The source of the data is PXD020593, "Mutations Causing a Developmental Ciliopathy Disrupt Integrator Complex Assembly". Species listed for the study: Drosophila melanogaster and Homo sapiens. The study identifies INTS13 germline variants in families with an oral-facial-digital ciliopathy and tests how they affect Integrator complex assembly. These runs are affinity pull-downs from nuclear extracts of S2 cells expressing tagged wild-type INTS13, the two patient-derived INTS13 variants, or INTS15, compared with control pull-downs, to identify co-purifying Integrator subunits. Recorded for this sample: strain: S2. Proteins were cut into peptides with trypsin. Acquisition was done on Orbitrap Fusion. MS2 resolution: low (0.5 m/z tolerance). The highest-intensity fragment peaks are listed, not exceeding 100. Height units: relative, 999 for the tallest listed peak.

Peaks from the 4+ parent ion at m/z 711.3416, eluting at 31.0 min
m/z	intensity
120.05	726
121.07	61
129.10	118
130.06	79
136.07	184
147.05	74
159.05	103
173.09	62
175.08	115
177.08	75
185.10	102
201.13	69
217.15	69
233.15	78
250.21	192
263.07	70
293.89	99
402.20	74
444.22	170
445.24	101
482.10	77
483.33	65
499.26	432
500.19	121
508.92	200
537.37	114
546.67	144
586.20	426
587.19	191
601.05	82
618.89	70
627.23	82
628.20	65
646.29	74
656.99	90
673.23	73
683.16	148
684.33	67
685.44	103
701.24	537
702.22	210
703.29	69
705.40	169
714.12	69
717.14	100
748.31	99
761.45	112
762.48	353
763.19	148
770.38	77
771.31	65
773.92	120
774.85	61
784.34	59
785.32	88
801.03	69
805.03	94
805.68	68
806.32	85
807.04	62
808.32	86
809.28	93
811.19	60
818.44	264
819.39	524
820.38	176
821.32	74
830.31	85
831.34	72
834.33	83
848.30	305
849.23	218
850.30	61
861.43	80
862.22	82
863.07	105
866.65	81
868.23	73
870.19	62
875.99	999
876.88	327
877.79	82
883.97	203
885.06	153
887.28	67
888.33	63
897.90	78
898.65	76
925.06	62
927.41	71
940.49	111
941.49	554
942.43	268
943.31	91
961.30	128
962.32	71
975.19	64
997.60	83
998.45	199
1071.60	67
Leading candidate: DPGSC[Carbamidomethyl]RPDITHQC[Carbamidomethyl]LLMLFDSPLNR
Estimated confidence: 99%
Chemical formula: C120H192N36O38S3
Theoretical neutral mass: 2841.3360 Da
Share of listed intensity explained: 47%
Backbone bonds with an ion: 11 of 23
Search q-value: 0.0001
Precursor neutral mass: 2841.337 Da
Peak assignments: 875.99 is b15++ | 120.05 is imm. F | 941.49 is b16++ | 701.24 is y6 | 819.39 is b14++ | 499.26 is y4 | 586.20 is y5 | 762.48 is b13++ | 848.30 is y7 | 702.22 is y6 iso1 | 998.45 is b9 or b17++ | 250.21 is y4++ | 587.19 is y5 iso1 | 683.16 is b12++ or y6-H2O | 546.67 is y9++ or b14+++ | 961.30 is y8 | 500.19 is y4 iso1 | 175.08 is y1 | 830.31 is y7-H2O | 402.20 is y3 | 673.23 is b6 | 868.23 is b8-NH3 | 962.32 is y8 iso1 | 1071.60 is b18++